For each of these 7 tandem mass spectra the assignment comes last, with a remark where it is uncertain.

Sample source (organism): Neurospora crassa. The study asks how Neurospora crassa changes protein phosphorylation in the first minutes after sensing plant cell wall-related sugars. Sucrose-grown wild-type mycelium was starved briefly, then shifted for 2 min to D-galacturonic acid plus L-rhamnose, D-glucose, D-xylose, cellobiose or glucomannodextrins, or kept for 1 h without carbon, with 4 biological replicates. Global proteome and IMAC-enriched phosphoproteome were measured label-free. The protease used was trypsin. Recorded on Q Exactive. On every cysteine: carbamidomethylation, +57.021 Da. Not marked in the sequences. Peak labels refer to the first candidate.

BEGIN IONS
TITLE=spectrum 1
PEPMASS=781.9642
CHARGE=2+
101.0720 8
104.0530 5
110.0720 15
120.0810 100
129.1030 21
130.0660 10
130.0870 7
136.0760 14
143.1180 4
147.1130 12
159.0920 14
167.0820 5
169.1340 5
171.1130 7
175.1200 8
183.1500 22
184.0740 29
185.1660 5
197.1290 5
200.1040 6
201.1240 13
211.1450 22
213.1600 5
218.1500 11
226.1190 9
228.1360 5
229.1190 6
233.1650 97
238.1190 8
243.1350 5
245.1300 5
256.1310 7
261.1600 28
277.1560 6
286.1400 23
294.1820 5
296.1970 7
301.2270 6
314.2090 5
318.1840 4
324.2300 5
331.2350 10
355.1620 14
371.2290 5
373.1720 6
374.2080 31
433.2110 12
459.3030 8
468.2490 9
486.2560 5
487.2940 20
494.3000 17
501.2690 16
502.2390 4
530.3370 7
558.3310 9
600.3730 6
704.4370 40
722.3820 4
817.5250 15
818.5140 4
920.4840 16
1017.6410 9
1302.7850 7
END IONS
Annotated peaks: 120.0810 imm F; 129.1030 y1-18; 130.0870 y1-17; 136.0760 imm Y; 143.1180 int. IG-28; 147.1130 y1; 171.1130 int. IG; 183.1500 int. LP-28; 201.1240 y2-17; 211.1450 int. LP; 218.1500 y2; 229.1190 int. DL; 233.1650 a2; 261.1600 b2; 277.1560 int. IY; 286.1400 int. IGD; 314.2090 y3-17; 318.1840 b3; 324.2300 int. ILP; 331.2350 y3; 373.1720 int. GDLS; 374.2080 int. PIY; 433.2110 b4; 487.2940 int. LPIY; 494.3000 y4; 558.3310 int. PIYLA; 704.4370 y6; 817.5250 y7; 1017.6410 y9; 1302.7850 y12
Match: FIGDLSILPIYLAK
Conf.: confident
Next best: nothing close

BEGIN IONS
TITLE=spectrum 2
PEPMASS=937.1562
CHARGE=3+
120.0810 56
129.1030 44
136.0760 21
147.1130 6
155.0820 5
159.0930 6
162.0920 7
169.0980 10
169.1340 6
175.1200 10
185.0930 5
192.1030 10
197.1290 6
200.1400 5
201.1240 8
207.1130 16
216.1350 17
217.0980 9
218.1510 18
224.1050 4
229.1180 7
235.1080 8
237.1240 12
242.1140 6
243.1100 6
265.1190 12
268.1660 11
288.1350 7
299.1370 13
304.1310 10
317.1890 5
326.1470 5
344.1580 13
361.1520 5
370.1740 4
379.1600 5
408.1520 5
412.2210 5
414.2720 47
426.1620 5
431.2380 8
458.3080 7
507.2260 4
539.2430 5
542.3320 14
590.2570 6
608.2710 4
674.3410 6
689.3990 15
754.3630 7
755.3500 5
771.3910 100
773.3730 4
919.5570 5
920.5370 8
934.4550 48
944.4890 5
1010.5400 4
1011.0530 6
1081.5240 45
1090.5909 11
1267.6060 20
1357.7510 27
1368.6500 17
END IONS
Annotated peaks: 120.0810 imm F; 129.1030 y1-18; 147.1130 y1; 200.1400 y2-18; 201.1240 y2-17; 207.1130 a2; 217.0980 b2-18; 218.1510 y2; 224.1050 int. SGP-18; 235.1080 b2; 242.1140 int. SGP; 268.1660 int. PAV; 299.1370 int. PSN; 304.1310 b3-18; 361.1520 b4-18; 379.1600 b4; 412.2210 int. PSNL; 414.2720 y4; 542.3320 y6; 689.3990 y7; 1010.5400 y21(2+); 1090.5909 y11; 1357.7510 y14
Match: FSSGPSNLFGAATSKPAVSSNLFGAPVAK
Conf.: fairly confident
Next best: nothing close

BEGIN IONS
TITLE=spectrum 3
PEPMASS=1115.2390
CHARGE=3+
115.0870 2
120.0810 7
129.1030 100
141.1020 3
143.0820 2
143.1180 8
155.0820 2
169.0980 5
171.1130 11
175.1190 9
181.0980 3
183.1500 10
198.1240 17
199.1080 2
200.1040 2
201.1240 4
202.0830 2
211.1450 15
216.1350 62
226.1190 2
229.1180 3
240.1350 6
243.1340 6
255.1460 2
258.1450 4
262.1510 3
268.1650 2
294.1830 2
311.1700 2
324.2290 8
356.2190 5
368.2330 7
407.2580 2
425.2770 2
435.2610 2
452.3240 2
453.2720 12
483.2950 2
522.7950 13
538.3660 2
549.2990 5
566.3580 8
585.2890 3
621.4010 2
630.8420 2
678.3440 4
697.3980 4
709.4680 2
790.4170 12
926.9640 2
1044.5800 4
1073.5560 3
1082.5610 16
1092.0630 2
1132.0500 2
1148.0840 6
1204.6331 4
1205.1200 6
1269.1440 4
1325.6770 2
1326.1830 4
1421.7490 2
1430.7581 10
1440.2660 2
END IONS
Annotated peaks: 120.0810 imm F; 143.1180 a2; 171.1130 b2; 175.1190 y1; 240.1350 b3-18; 258.1450 b3; 262.1510 y2; 324.2290 int. PLL; 356.2190 int. LLE; 368.2330 b4-18; 452.3240 int. KPLL; 453.2720 int. PLLE; 483.2950 b5; 522.7950 y9(2+); 549.2990 y5; 566.3580 int. PLLEL; 585.2890 int. PTLGTD; 630.8420 y11-98(2+); 678.3440 y6; 697.3980 int. PLLELM; 709.4680 b7; 790.4170 y14-98(2+); 926.9640 y17-98(2+); 1044.5800 y9; 1148.0840 y21-98(2+); 1269.1440 y23-98(2+); 1325.6770 y24-98(2+); 1326.1830 y24-98(2+)+i; 1430.7581 y26-98(2+)
Match: GLSKPLLELMPTLGTDAFTFS[Phospho]PIRESTVSR
Conf.: fairly confident
Next best: nothing close

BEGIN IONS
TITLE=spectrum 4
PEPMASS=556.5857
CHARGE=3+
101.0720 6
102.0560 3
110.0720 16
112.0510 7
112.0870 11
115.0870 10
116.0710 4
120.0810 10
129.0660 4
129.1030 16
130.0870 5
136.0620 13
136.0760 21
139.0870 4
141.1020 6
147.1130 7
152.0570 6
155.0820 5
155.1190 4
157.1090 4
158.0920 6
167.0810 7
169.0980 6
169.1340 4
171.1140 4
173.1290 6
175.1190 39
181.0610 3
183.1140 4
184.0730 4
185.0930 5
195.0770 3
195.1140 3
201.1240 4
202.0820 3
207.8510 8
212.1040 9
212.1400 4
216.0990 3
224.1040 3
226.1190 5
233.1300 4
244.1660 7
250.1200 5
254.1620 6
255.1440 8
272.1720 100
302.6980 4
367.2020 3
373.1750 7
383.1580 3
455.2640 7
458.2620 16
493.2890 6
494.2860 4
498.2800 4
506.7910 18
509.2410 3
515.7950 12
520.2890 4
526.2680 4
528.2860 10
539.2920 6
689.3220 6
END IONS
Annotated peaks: 101.0720 imm Q; 112.0870 imm R-17; 136.0760 imm Y; 157.1090 y1-18; 158.0920 y1-17; 175.1190 y1; 233.1300 a2; 254.1620 y2-18; 255.1440 y2-17; 272.1720 y2; 455.2640 int. LNVQ; 689.3220 b6
Match: YPNSLNVQS[Phospho]PTDPR
Conf.: tentative
Next best: nothing close

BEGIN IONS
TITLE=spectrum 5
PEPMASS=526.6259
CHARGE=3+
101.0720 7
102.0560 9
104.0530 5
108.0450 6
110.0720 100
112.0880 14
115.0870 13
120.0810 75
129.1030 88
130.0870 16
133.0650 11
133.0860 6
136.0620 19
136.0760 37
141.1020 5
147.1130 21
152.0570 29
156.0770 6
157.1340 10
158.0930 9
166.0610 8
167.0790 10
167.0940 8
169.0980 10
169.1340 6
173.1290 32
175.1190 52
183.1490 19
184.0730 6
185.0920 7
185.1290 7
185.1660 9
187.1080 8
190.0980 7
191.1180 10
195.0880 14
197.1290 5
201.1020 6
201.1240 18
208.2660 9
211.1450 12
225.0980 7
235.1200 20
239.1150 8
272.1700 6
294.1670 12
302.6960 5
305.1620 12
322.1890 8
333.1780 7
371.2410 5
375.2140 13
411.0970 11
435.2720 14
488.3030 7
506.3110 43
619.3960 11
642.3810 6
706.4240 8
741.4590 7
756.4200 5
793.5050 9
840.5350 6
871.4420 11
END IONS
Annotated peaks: 112.0880 imm R-17; 120.0810 imm F; 158.0930 y1-17; 175.1190 y1; 191.1180 a2; 201.1020 b2-18; 305.1620 y2-17; 322.1890 y2; 375.2140 b3; 435.2720 y3; 488.3030 b4; 506.3110 y4; 619.3960 y5; 642.3810 b6; 706.4240 y6; 756.4200 b7; 871.4420 b8
Match: AFRLPGNDSIAIFR selected as M+1
Conf.: fairly confident
Next best: nothing close

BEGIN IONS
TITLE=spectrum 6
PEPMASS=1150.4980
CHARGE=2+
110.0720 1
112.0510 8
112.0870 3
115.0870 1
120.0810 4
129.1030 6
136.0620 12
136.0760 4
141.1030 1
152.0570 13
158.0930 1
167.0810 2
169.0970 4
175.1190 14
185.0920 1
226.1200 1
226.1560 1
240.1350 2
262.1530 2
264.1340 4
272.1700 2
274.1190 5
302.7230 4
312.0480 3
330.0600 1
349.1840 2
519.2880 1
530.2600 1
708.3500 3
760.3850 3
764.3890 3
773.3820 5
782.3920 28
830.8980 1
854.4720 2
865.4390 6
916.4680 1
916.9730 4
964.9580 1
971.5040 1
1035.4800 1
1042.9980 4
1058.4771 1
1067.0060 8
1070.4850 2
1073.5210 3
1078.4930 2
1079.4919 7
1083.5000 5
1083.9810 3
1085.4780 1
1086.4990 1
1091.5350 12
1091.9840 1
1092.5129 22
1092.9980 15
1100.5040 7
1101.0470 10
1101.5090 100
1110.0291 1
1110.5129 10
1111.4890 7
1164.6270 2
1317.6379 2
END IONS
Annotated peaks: 112.0870 imm R-17; 120.0810 imm F; 136.0760 imm Y; 158.0930 y1-17; 175.1190 y1; 262.1530 y2; 274.1190 b3-98; 349.1840 y3; 519.2880 y5; 764.3890 y8; 773.3820 y15-18(2+); 782.3920 y15(2+); 830.8980 y16-18(2+); 865.4390 y9; 964.9580 y18(2+); 1058.4771 y20-17(2+); 1067.0060 y20(2+); 1073.5210 y11-18; 1091.5350 y11; 1101.5090 precursor-98(2+); 1111.4890 b10-98; 1317.6379 y13-17
Match: S[Phospho]GFYSDTQSRPETSGTGLSSR
Conf.: confident
Next best: nothing close

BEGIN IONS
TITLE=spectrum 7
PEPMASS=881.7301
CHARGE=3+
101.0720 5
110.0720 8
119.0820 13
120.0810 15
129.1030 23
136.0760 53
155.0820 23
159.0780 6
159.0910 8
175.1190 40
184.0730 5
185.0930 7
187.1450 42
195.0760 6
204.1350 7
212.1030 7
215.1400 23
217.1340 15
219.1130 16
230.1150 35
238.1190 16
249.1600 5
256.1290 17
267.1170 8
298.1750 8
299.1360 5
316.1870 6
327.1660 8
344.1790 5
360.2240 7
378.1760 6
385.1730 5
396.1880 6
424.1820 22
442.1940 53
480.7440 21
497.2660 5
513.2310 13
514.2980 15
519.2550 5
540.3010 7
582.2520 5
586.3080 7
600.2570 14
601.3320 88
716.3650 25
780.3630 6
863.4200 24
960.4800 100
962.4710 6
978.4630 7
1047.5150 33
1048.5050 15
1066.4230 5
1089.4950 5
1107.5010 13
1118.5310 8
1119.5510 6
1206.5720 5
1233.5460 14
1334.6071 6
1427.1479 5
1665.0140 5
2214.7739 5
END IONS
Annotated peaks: 101.0720 imm Q; 120.0810 imm F; 136.0760 imm Y; 155.0820 int. PG; 159.0780 int. GT; 175.1190 y1; 185.0930 int. SP; 212.1030 b2-18; 230.1150 b2; 238.1190 int. PGT-18; 256.1290 int. PGT; 298.1750 int. SPL; 327.1660 int. PGTA; 442.1940 b4-18; 480.7440 y8(2+); 497.2660 y4-17; 513.2310 b5-18; 514.2980 y4; 601.3320 y5; 716.3650 y6; 780.3630 y15(2+); 863.4200 y7; 960.4800 y8; 1047.5150 y9; 1066.4230 b10-18; 1118.5310 y10
Match: TQTEATSDSYPGTADASPFDSPLER
Conf.: fairly confident
Next best: nothing close